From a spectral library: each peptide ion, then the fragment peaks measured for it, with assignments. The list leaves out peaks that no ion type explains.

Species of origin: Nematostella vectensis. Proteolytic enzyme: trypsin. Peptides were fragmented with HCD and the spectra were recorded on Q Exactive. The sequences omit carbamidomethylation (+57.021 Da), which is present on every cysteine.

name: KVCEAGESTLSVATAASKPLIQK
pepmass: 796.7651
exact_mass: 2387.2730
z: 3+
173.092 = 10 internal-AT
187.107 = 9 internal-SV
211.144 = 9 b_2-NH3
216.134 = 12 internal-SK
228.170 = 10 b_2
257.161 = 20 y_2-H2O
258.145 = 41 y_2-NH3
275.171 = 26 y_2
290.081 = 19 internal-CE
324.228 = 11 internal-PLI
361.117 = 18 internal-CEA
388.199 = 9 b_3
388.254 = 16 y_3
442.781 = 14 y_8^2+
452.285 = 9 internal-PLIQ
472.712 = 19 b_9-H2O^2+
478.303 = 16 y_9^2+
517.242 = 12 b_4
528.825 = 24 y_10^2+
529.253 = 16 b_10-H2O^2+
564.345 = 22 y_11^2+
572.768 = 40 b_11-H2O^2+
581.775 = 31 b_11^2+
588.284 = 19 b_5
598.391 = 100 y_5
622.302 = 29 b_12-H2O^2+
645.304 = 10 b_6
708.344 = 12 b_14-H2O^2+
726.487 = 22 y_6
743.863 = 11 b_15-H2O^2+
774.343 = 25 b_7
791.097 = 27 parent-NH3^3+
813.516 = 62 y_7
843.366 = 12 b_8-H2O
861.379 = 18 b_8
884.557 = 73 y_8
936.523 = 9 y_19^2+
937.030 = 16 y_19^2+ iso1
944.409 = 25 b_9-H2O
955.593 = 55 y_9
962.425 = 33 b_9
1056.641 = 86 y_10
1075.509 = 23 b_10
1081.062 = 15 y_21^2+
1109.664 = 10 y_11-H2O
1127.680 = 72 y_11
1130.596 = 10 y_22^2+
1144.528 = 52 b_11-H2O
1162.540 = 35 b_11
1226.748 = 12 y_12
1261.608 = 17 b_12
1313.777 = 17 y_13
1332.639 = 14 b_13
//
Match confidence: 99%

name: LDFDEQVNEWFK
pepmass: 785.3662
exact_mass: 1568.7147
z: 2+
120.081 = 100 imm(F)
129.102 = 17 y_1-H2O
130.086 = 13 y_1-NH3
147.113 = 22 y_1
159.092 = 14 imm(W)
200.139 = 6 internal-QV-CO
201.123 = 27 a_2
228.134 = 5 internal-QV
229.118 = 45 b_2
235.107 = 20 internal-DF-CO
240.098 = 5 internal-EQ-H2O
244.093 = 7 internal-NE
245.075 = 9 internal-DE
258.108 = 7 internal-EQ
263.103 = 23 internal-DF
276.171 = 3 y_2-H2O
294.181 = 23 y_2
343.161 = 5 internal-VNE
373.135 = 7 internal-DEQ
376.189 = 5 b_3
378.130 = 9 internal-DFD
392.145 = 6 internal-FDE
430.171 = 8 internal-NEW
473.199 = 5 b_4-H2O
480.261 = 23 y_3
491.212 = 8 b_4
520.207 = 3 internal-FDEQ
591.290 = 3 y_4-H2O
602.245 = 3 b_5-H2O
609.302 = 9 y_4
620.256 = 4 b_5
706.313 = 3 y_5-NH3
723.345 = 31 y_5
822.414 = 24 y_6
932.464 = 3 y_7-H2O
933.448 = 8 y_7-NH3
950.470 = 17 y_7
1061.507 = 6 y_8-H2O
1079.515 = 17 y_8
1194.541 = 18 y_9
1341.612 = 8 y_10
1456.644 = 4 y_11
//
Match confidence: 99%

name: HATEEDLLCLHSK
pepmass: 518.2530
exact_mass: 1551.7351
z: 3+
110.072 = 61 imm(H)
129.102 = 48 y_1-H2O
130.086 = 6 y_1-NH3
133.043 = 19 imm(C(cam))
147.113 = 18 y_1
181.109 = 6 a_2
199.180 = 63 internal-LL-CO
209.103 = 39 b_2
225.100 = 6 internal-HS
227.176 = 29 internal-LL
234.144 = 14 y_2
251.149 = 7 internal-LH
310.151 = 6 b_3
353.190 = 13 y_3-H2O
371.204 = 33 y_3
379.205 = 7 y_6^2+
411.181 = 18 internal-CLH
439.194 = 21 b_4
484.289 = 14 y_4
524.264 = 7 internal-LCLH
568.241 = 16 b_5
626.308 = 5 y_5-H2O
644.317 = 85 y_5
664.309 = 18 y_11-NH3^2+
683.263 = 100 b_6
757.404 = 40 y_6
768.350 = 19 a_7
778.337 = 6 b_7-H2O
796.348 = 41 b_7
//
Match confidence: 99%

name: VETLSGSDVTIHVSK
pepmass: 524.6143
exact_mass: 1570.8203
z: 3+
110.071 = 7 imm(H)
129.102 = 5 y_1-H2O
130.086 = 9 y_1-NH3
145.060 = 8 internal-SG
147.113 = 20 y_1
187.144 = 100 internal-TL-CO
201.123 = 88 a_2
215.139 = 28 internal-TL
229.118 = 58 b_2
234.145 = 28 y_2
237.134 = 5 internal-HV
330.165 = 12 b_3
333.213 = 20 y_3
470.272 = 38 y_4
565.296 = 29 y_11^2+
583.357 = 7 y_5
684.401 = 41 y_6
783.475 = 6 y_7
1042.558 = 8 y_10
1129.586 = 34 y_11
//
Match confidence: 99%

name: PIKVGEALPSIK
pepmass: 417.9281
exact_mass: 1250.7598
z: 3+
102.055 = 13 imm(E)
129.102 = 100 y_1-H2O
130.086 = 43 y_1-NH3
147.113 = 66 y_1
183.149 = 19 a_2
222.645 = 13 y_4^2+
242.186 = 18 y_2-H2O
260.197 = 43 y_2
347.230 = 10 y_3
444.281 = 48 y_4
521.317 = 12 y_10^2+
695.408 = 11 b_7
//
Match confidence: 99%

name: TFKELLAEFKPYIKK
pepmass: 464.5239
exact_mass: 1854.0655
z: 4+
129.102 = 100 y_1-H2O
130.086 = 14 y_1-NH3
147.113 = 19 y_1
157.134 = 5 internal-LA-CO
173.092 = 14 internal-AE-CO
185.128 = 4 internal-LA
201.087 = 12 internal-AE
215.138 = 6 internal-EL-CO
221.128 = 27 a_2
233.128 = 5 internal-PY-CO
242.186 = 7 internal-IK
243.133 = 4 internal-EL
249.123 = 8 b_2
257.198 = 5 y_2-H2O
261.123 = 15 internal-PY
275.207 = 11 y_2
276.170 = 17 internal-FK
371.229 = 8 internal-KEL
374.207 = 13 internal-PYI
377.218 = 4 b_3
388.291 = 5 y_3
462.289 = 13 y_7^2+
484.312 = 3 internal-KELL
488.251 = 6 b_4-H2O
502.302 = 10 internal-KPYI
506.261 = 15 b_4
517.805 = 18 y_8-H2O^2+
526.809 = 5 y_8^2+
551.355 = 3 y_4
562.329 = 32 y_9^2+
591.348 = 4 a_5
601.333 = 9 b_5-H2O
618.873 = 4 y_10^2+
619.346 = 28 b_5
631.385 = 4 y_5-NH3
648.408 = 43 y_5
732.427 = 6 b_6
739.935 = 4 y_12^2+
776.506 = 6 y_6
923.571 = 8 y_7
//
Match confidence: 99%